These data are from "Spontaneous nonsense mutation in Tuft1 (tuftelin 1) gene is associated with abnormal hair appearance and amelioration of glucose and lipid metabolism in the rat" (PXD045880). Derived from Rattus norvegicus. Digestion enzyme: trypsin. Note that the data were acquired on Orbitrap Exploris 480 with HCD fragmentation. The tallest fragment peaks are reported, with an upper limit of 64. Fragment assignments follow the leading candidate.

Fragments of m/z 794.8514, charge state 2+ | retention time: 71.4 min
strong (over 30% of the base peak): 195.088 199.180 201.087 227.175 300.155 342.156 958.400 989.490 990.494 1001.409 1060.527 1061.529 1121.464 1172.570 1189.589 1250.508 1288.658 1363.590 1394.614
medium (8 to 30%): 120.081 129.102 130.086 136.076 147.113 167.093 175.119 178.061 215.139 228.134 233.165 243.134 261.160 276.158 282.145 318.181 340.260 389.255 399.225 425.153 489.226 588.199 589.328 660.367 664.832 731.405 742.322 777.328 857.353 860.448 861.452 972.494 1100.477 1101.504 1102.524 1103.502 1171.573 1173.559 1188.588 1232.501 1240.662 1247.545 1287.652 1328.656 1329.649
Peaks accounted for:
147.11 y1 +K
276.16 y2 +E
425.15 y3 +C(mmts)
1001.41 y8
1100.48 y9 +V
1247.55 y10 +F
1394.61 y11 +F
195.09 b2 +GH
342.16 b3 +F
489.23 b4 +F
129.10 y1-H2O
130.09 y1-NH3
167.09 a2
120.08 F immonium
136.08 Y immonium
Proposed peptides: {"GHFFVGDQIYC(mmts)EK": "99%"}
Modified residues: methylthio (MMTS) blocking on C11
Molecular formula: C72H101N17O20S2
Calculated mass: 1587.6850 Da
Intensity explained: 22%
Cleavages seen: 7 of 12
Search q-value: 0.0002
Protein's organism: Rattus norvegicus
Neutral mass: 1587.688 Da
Order not shown by the fragments: G1-H2, G6-Y10
Probable second peptide in the scan: EAVVQAEEAAAEITR, 2+, precursor 793.91. Ions: y1 175.12, b2 201.09, b3 300.16, b4 399.23, y5 589.33, y6 660.37, y7 731.41, y8 860.45, y9 989.49, y10 1060.53, y11 1188.59, y12 1287.65